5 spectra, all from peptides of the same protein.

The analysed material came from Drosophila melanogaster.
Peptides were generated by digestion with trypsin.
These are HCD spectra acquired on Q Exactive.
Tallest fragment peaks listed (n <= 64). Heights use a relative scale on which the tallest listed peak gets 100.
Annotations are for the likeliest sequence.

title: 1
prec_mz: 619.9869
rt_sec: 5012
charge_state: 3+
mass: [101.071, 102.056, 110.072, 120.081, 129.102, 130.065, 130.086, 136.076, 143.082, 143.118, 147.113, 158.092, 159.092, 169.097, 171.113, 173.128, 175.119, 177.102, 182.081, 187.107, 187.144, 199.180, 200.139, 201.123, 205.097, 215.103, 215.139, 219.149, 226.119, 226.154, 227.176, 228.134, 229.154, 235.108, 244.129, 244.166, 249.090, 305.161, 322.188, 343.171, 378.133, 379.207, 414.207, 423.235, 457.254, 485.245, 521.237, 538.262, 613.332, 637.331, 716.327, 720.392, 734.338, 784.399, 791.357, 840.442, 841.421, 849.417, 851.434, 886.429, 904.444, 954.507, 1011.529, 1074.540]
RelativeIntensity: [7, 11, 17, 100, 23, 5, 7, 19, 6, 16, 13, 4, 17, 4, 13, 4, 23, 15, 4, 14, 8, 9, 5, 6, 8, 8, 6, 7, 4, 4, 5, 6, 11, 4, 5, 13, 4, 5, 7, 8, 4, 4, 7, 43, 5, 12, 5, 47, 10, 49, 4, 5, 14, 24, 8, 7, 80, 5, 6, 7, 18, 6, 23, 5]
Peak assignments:
175.119	y1
322.188	y2
423.235	y3
538.262	y4
637.331	y5
784.399	y6
841.421	y7
954.507	y8
1011.529	y9
244.129	b2
734.338	b6
904.444	b8
158.092	y1-NH3
305.161	y2-NH3
521.237	y4-NH3
226.119	b2-H2O
716.327	b6-H2O
840.442	b8-CH4SO
886.429	b8-H2O
143.118	internal LG-CO
171.113	internal LG
177.102	internal GF-CO
187.107	internal VD-CO
199.180	internal LL-CO
205.097	internal GF
215.103	internal VD
227.176	internal LL
228.134	internal GLG
249.090	internal M[+15.9949]T
378.133	internal M[+15.9949]TE
102.056	E immonium
120.081	F immonium
Best candidate: DKM[+15.9949]TELLGLGFVDTFR
Assignment confidence: confident

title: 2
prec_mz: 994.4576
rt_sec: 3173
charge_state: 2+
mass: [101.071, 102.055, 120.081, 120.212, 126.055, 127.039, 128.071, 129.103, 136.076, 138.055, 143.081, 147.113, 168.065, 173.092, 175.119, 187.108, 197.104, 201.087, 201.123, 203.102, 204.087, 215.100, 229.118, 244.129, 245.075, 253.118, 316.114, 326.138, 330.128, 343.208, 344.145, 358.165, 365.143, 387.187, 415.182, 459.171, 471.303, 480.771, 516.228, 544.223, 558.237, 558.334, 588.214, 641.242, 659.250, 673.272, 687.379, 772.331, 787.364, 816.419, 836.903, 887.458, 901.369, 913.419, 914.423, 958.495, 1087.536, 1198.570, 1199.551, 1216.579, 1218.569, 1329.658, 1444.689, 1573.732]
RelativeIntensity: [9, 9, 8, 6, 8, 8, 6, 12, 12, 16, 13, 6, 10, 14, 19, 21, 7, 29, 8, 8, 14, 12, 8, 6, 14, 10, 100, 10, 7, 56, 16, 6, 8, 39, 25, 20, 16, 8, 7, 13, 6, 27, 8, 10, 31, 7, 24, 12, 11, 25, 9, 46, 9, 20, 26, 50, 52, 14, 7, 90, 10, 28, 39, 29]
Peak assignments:
175.119	y1
343.208	y3
471.303	y4
558.334	y5
687.379	y6
816.419	y7
887.458	y8
958.495	y9
1087.536	y10
1216.579	y11
1329.658	y12
1444.689	y13
1573.732	y14
787.364	y14(2+)
836.903	y15(2+)
201.087	b2
316.114	b3
415.182	b4
544.223	b5
659.250	b6
772.331	b7
901.369	b8
1198.570	y11-H2O
1199.551	y11-NH3
641.242	b6-H2O
173.092	a2
387.187	a4
516.228	a5
143.081	internal AA
201.123	internal VE-CO
229.118	internal VE
245.075	internal ED
330.128	internal EEA
344.145	internal EDV
459.171	internal DVED
102.055	E immonium
Best candidate: AEDVEDIEEAAEESKPAR
Assignment confidence: confident

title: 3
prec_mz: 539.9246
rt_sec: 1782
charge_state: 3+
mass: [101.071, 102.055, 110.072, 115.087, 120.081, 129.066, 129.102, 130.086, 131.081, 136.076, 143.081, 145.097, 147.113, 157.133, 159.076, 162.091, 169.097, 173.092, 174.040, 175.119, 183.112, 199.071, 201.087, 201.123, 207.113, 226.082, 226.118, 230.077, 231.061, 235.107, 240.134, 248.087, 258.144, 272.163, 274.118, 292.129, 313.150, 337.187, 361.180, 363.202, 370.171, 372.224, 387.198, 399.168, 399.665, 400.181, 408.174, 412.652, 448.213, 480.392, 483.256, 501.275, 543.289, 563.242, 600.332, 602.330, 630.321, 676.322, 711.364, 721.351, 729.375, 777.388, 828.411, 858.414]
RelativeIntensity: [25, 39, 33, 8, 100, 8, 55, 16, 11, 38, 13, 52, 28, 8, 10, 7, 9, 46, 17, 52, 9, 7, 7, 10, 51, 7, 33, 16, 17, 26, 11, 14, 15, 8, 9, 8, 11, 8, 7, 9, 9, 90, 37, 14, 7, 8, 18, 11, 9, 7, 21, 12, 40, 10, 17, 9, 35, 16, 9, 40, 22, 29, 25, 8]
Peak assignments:
147.113	y1
372.224	y3
501.275	y4
600.332	y5
729.375	y6
858.414	y7
173.092	b2
272.163	b3
129.102	y1-H2O
130.086	y1-NH3
258.144	y2-NH3
483.256	y4-H2O
711.364	y6-H2O
145.097	a2
101.071	Q immonium
102.055	E immonium
Best candidate: TAVSAENSEEVEPQK
Assignment confidence: confident

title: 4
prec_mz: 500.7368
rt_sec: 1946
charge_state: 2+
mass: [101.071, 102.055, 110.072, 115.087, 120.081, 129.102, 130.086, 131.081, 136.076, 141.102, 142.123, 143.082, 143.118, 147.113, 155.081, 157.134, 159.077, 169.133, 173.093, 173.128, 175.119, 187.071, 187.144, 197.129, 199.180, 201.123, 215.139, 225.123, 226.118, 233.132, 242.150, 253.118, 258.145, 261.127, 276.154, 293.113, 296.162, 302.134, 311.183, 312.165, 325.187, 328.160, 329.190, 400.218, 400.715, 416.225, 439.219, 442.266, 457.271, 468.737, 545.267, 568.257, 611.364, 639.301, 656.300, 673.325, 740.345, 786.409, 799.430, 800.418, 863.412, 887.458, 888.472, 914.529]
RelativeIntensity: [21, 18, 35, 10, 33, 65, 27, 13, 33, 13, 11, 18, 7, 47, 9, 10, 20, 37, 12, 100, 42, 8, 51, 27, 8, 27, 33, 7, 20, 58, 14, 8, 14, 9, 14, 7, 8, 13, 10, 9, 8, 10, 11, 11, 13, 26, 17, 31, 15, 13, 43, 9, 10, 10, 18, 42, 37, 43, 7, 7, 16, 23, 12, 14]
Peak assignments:
147.113	y1
276.154	y2
439.219	y3
568.257	y4
639.301	y5
740.345	y6
261.127	b2
129.102	y1-H2O
130.086	y1-NH3
258.145	y2-H2O
197.129	b2-CH4SO
233.132	a2
468.737	parent-CH4SO(2+)
302.134	internal TAE
102.055	E immonium
136.076	Y immonium
Best candidate: M[+15.9949]ITAEYEK
Assignment confidence: confident

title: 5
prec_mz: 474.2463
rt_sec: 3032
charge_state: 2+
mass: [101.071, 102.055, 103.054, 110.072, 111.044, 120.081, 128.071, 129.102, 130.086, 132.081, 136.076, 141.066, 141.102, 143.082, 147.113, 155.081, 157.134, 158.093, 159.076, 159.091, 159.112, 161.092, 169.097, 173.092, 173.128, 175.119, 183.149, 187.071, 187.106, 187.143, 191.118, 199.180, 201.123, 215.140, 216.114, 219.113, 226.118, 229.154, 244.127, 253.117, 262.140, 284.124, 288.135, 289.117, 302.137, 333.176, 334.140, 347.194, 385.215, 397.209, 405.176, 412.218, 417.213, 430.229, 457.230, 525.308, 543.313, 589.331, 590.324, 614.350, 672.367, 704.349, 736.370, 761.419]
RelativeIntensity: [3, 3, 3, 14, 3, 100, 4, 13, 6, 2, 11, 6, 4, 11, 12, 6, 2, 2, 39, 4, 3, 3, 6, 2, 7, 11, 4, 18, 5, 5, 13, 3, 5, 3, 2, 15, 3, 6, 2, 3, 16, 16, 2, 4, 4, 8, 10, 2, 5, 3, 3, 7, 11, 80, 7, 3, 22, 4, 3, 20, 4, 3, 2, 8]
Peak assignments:
147.113	y1
262.140	y2
333.176	y3
430.229	y4
543.313	y5
614.350	y6
761.419	y7
187.071	b2
334.140	b3
405.176	b4
129.102	y1-H2O
130.086	y1-NH3
244.127	y2-H2O
412.218	y4-H2O
525.308	y5-H2O
159.076	a2
141.102	internal PA-CO
169.097	internal PA
191.118	internal AF-CO
219.113	internal AF
284.124	internal PAD
397.209	internal LPAD
120.081	F immonium
Best candidate: DAFALPADK
Assignment confidence: confident

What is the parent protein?
Recombination repair protein 1 (Rrp1, P27864).

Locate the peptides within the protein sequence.
TAVSAENSEEVEPQK (57-71), AEDVEDIEEAAEESKPAR (358-375), DAFALPADK (415-423), MITAEYEK (519-526), DKMTELLGLGFVDTFR (600-615).

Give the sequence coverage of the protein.
10% coverage, from 66 of 679 residues.